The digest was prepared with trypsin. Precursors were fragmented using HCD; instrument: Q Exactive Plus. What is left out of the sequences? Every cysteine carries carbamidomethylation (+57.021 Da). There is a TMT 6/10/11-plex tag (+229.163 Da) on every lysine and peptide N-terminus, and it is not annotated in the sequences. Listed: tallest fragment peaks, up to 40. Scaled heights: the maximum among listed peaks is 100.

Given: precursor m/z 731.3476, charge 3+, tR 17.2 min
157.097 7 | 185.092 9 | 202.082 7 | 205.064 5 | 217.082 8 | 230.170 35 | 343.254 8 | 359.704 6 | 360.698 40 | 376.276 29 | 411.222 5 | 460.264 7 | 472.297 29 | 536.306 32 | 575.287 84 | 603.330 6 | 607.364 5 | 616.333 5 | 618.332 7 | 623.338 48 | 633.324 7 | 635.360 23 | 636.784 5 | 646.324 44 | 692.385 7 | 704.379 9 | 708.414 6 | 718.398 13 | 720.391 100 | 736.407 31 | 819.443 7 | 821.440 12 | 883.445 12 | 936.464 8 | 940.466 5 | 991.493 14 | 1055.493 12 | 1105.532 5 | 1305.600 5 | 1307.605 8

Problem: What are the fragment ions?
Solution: 376.276 = y1 +K, 536.306 = y2 +C, 623.338 = y3 +S, 720.391 = y4 +P, 360.698 = y4(2+), 821.440 = y5 +T, 411.222 = y5(2+), 936.464 = y6 +D, 343.254 = b1 +L, 472.297 = b2 +E, 635.360 = b3 +Y, 736.407 = b4 +T, 883.445 = b5 +M[+15.9949], 940.466 = b6 +G, 1055.493 = b7 +D, 718.398 = b4-H2O, 819.443 = b5-CH4SO, 991.493 = b7-CH4SO, 1105.532 = b8-CH4SO, 607.364 = a3, 708.414 = a4, 157.097 = int PS-CO, 185.092 = int PS, 202.082 = int NS, 205.064 = int M[+15.9949]G, 217.082 = int DT, 230.170 = whole tag

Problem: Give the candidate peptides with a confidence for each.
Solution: LEYTM[+15.9949]GDNSDTPSCK
Probability correct: 99%
Competing matches: n/a

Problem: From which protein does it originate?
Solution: Eukaryotic translation initiation factor 4 gamma 1 (EIF4G1, A0A8V0Z8Y0), residues 1470 to 1484.

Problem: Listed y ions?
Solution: y1, y2, y3, y4, y5 and y6.

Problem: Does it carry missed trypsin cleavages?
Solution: It has none.